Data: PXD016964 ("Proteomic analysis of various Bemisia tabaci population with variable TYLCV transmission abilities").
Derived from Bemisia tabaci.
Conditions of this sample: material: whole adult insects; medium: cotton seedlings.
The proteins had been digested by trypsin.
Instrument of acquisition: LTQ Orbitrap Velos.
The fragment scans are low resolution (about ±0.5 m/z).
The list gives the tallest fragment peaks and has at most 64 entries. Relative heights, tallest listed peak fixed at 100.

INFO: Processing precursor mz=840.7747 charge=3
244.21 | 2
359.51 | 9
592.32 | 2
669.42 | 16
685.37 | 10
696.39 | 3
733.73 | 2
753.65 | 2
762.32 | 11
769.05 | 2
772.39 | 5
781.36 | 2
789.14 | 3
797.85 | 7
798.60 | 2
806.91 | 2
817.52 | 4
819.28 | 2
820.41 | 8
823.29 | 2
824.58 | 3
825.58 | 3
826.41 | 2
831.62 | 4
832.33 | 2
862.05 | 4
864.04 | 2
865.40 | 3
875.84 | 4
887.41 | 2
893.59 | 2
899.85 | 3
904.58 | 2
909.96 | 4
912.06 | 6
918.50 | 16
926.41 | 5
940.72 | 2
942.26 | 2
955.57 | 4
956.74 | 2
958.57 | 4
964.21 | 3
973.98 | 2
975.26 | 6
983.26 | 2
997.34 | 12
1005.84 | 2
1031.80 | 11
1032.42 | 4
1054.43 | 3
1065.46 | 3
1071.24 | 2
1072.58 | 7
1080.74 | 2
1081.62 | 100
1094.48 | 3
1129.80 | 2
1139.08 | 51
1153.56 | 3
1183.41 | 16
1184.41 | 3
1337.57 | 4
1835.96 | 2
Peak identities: 1081.62: b21^2, 1139.08: b22^2, 918.50: b18^2, 669.42: y13^2, 1183.41: b11, 997.34: y9, 1031.80: b20^2, 762.32: b15^2, 685.37: y6, 820.41: b8, 797.85: b16^2, 1072.58: b21-H2O^2, 926.41: y8, 1337.57: y13, 862.05: b17^2, 1054.43: b10, 1184.41: b11+i, 1153.56: y11, 592.32: b11^2, 244.21: y2, 1835.96: b18, 733.73: y14^2, 983.26: b9, 781.36: y7-NH3
Top candidate: HIGDLGNIYAEPSGVAQINIVDPK [confident]
Mods: none; Theoretical neutral mass: 2519.3020 Da; Precursor error: +0.1 ppm; Explained intensity: 71%; Residues whose order the peaks leave open: H1-I8, P12-S13, G14-V15, N19-I20, P23-K24